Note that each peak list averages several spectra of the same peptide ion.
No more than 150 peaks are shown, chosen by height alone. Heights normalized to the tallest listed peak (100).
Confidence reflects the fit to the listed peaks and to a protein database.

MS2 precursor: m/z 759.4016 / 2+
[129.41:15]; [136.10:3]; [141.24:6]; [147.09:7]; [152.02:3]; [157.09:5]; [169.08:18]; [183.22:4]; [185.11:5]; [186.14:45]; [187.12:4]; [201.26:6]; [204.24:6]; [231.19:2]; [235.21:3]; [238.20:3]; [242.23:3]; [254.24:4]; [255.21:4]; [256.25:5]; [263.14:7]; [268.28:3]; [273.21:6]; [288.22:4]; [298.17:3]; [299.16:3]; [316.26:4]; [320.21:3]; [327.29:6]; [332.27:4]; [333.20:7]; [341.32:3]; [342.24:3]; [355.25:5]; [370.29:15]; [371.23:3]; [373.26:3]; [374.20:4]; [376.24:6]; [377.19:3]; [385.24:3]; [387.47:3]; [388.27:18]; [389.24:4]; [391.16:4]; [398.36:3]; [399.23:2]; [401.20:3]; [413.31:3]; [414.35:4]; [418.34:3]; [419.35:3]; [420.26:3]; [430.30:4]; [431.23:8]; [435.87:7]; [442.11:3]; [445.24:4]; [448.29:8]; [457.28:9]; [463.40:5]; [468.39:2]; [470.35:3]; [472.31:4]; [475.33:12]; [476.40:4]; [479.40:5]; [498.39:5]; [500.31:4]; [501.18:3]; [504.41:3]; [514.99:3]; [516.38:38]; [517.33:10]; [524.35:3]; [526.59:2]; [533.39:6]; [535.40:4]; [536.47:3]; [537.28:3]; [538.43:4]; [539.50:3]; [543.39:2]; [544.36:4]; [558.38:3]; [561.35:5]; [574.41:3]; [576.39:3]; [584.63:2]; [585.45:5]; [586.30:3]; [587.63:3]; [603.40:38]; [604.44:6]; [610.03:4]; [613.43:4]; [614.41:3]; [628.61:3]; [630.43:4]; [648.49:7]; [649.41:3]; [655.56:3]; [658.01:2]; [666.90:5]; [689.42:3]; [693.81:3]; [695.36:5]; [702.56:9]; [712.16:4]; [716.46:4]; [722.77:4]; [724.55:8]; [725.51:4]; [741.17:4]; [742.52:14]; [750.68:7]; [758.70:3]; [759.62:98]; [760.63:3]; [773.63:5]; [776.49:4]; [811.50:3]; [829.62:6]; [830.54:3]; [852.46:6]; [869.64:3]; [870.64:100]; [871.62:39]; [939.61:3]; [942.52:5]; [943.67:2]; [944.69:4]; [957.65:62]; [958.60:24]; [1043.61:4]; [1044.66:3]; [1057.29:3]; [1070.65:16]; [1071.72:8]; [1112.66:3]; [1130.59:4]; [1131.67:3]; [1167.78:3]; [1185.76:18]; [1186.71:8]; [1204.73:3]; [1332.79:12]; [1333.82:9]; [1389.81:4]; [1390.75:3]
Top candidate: GQFDLSPAVSPSGKK
Certainty: confident, 99%
Residues whose order the peaks leave open: G1-Q2, G13-K15
What each peak is: 169.08: b2-NH3+; 186.14: b2+; 316.26: b3-NH3+; 332.27: y3+; 333.20: b3+; 419.35: y4+; 430.30: b4-H2O+; 431.23: b4-NH3+; 448.29: b4+; 498.39: y5-H2O+; 516.38: y5+; 517.33: y5+ isotope; 533.39: a5+; 543.39: b5-H2O+; 544.36: b5-NH3+; 561.35: b5+; 585.45: y6-H2O+; 603.40: y6+; 604.44: y6+ isotope; 630.43: b6-H2O+; 648.49: b6+; 649.41: b6+ isotope; 702.56: y7+; 773.63: y8+; 870.64: y9+; 871.62: y9+ isotope; 939.61: y10-H2O+; 957.65: y10+; 958.60: y10+ isotope; 1070.65: y11+; 1071.72: y11+ isotope; 1167.78: y12-H2O+; 1185.76: y12+; 1186.71: b12+; 1332.79: y13+; 1333.82: y13+ isotope

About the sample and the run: Species of origin: Zea mays. Fragmented using HCD. Fragments were measured at unit resolution, so match them within 0.5 m/z.